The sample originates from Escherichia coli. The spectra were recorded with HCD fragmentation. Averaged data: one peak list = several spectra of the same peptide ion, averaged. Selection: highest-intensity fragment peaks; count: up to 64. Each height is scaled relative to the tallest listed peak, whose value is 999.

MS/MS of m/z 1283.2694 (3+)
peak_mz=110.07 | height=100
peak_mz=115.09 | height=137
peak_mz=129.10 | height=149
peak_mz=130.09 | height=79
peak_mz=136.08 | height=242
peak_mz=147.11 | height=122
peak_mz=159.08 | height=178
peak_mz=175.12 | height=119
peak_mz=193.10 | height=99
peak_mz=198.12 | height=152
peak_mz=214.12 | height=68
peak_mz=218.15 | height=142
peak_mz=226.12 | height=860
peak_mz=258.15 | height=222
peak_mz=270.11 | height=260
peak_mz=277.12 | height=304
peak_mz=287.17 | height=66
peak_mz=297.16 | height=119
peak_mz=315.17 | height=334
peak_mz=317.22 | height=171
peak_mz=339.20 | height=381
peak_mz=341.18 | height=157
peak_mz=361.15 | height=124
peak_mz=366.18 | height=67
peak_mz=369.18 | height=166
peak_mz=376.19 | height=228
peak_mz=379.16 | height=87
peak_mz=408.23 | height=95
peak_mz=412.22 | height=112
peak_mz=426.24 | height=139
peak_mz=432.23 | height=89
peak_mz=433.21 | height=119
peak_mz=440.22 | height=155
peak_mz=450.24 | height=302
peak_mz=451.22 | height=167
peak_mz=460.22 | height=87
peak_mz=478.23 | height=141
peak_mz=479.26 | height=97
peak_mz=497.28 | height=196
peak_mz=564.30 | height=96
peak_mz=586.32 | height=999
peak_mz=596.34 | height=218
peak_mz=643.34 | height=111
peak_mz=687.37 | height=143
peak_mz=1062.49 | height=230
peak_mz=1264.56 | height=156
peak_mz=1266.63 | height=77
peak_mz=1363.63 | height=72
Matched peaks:
- y1 +K, 147.11
- y2 +A, 218.15
- y3 +V, 317.22
- y6 +PGD, 586.32
- y7 +T, 687.37
- y11, 1062.49
- b2 +TG, 159.08
- b3 +V, 258.15
- b4 +G, 315.17
- b5 +Y, 478.23
- y1-H2O, 129.10
- y1-NH3, 130.09
- b4-H2O, 297.16
- b5-H2O, 460.22
- a4, 287.17
- a5, 450.24
- internal PQ-CO, 198.12
- internal GVG, 214.12
- internal PQ, 226.12
- internal PGD, 270.11
- internal PQL, 339.20
- internal PGDV, 369.18
- internal PQLS, 426.24
- internal PGDVA, 440.22
- internal PQLSA, 497.28
- internal PQLSAV, 596.34
- H immonium, 110.07
- Y immonium, 136.08
Candidate sequences:
  TGVGYPQLSAVIEC[Carbamidomethyl]ADAAHGLGGM[Oxidation]IVSDGGC[Carbamidomethyl]TTPGDVAK 90%
Mods: carbamidomethylation on C14, oxidation on M24 and carbamidomethylation on C31
Elemental formula: C161H259N45O58S3
Calculated monoisotopic mass: 3846.7863 Da
Intensity explained: 72%
Organism: Escherichia coli